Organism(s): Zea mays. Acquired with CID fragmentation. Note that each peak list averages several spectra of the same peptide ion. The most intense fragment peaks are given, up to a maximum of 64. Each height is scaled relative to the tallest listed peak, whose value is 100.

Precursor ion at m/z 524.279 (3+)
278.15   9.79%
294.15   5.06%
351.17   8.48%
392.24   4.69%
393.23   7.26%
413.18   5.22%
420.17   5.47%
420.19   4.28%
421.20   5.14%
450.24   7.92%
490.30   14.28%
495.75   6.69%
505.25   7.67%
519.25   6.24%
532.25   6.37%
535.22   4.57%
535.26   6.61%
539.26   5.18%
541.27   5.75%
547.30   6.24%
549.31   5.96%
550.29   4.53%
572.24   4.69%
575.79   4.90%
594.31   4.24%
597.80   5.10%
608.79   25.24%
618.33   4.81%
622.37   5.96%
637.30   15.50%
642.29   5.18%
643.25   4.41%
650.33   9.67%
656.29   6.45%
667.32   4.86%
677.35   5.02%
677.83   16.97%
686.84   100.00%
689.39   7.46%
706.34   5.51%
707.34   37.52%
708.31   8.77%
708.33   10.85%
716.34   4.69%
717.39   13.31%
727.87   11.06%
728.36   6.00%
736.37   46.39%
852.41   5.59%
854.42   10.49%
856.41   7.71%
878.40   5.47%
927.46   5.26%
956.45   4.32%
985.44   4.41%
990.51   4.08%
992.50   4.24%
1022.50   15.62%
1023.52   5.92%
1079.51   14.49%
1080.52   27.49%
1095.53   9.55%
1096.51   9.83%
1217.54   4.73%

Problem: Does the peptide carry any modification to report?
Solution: Yes, it has carbamidomethylation on C11.

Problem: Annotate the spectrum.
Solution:
278.15  y2
490.30  y4
650.33  y5
707.34  y6
854.42  y7
1022.50  y9
1079.51  y10
608.79  y11^2
637.30  y12^2
686.84  y13^2
736.37  y14^2
549.31  b6
717.39  b8
541.27  b11^2
532.25  b11-H2O^2
689.39  a8
294.15  internal VGH
351.17  internal VGHG
1023.52  y9 13C

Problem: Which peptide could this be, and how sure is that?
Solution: VVVGHGPAFGC[+57.0215]VLMK (firm)